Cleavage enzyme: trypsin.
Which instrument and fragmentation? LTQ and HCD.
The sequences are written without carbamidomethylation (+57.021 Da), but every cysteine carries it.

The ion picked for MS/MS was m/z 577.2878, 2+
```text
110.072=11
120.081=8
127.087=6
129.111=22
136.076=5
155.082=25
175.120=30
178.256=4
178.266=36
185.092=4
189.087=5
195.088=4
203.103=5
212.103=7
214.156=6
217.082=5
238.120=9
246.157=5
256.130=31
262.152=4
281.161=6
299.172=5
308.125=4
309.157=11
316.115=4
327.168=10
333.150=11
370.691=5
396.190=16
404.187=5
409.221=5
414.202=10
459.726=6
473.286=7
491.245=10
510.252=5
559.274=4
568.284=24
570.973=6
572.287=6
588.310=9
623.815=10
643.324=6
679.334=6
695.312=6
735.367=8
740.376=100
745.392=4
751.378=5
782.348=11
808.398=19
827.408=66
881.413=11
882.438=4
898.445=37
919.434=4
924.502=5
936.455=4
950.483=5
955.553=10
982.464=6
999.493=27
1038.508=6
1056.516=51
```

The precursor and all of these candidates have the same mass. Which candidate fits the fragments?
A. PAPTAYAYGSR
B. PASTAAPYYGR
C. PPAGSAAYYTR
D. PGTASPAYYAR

It is D, PGTASPAYYAR. Matching the b and y ions to the spectrum gives 3 for A, 4 for B, 2 for C and 15 for D.

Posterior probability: 99%
Marked peaks:
a2: 127.087
Y immonium: 136.076
b2: 155.082
y1: 175.120
SP internal: 185.092
b3-H2O: 238.120
y2: 246.157
b3: 256.130
a4: 299.172
b4-H2O: 309.157
b4: 327.168
y6++: 370.691
b5-H2O: 396.190
y3: 409.221
b5: 414.202
y9-H2O++: 491.245
p-H2O++: 568.284
y4: 572.287
y5: 643.324
y6: 740.376
y7: 827.408
y8-NH3: 881.413
y8: 898.445
y9-NH3: 982.464
y9: 999.493
y10-H2O: 1038.508
y10: 1056.516